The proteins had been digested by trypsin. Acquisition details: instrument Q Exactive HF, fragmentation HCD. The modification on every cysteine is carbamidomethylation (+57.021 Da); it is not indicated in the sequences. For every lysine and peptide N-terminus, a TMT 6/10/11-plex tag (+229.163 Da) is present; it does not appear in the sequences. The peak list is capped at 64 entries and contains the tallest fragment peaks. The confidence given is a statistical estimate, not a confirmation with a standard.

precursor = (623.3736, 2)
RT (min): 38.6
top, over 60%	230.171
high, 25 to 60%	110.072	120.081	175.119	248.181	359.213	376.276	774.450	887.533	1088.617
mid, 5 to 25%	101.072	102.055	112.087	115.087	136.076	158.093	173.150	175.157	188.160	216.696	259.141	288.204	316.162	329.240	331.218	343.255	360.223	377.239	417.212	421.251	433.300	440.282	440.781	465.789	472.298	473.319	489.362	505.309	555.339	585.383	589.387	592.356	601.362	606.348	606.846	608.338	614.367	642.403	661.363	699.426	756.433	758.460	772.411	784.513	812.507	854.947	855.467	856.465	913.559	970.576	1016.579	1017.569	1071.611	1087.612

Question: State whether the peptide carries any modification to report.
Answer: No, none.

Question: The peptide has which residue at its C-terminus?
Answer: Arginine, i.e. R.

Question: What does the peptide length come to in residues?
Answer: A total of 10 residues.

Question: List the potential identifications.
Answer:
* EILGGLTGTR [near certain]

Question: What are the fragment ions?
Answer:
mz,ion
230.17,tag ion
175.12,y1
359.21,b1
887.53,y9
774.45,y8
699.43,b5
472.30,b2
661.36,y7
585.38,b3
812.51,b6
614.37,precursor-H2O++
158.09,y1-NH3
331.22,a1
316.16,y3-NH3
913.56,b7
112.09,Imm-R-NH3
259.14,y2-NH3
102.06,Imm-E
756.43,y8-H2O
417.21,y4-NH3
642.40,b4
970.58,b8
784.51,a6

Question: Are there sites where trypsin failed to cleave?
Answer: Missed sites: 0.

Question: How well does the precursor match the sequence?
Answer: Taking 623.3718 as the calculated m/z, the error equals +2.8 ppm.

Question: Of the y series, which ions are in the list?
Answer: y1, y7, y8 and y9.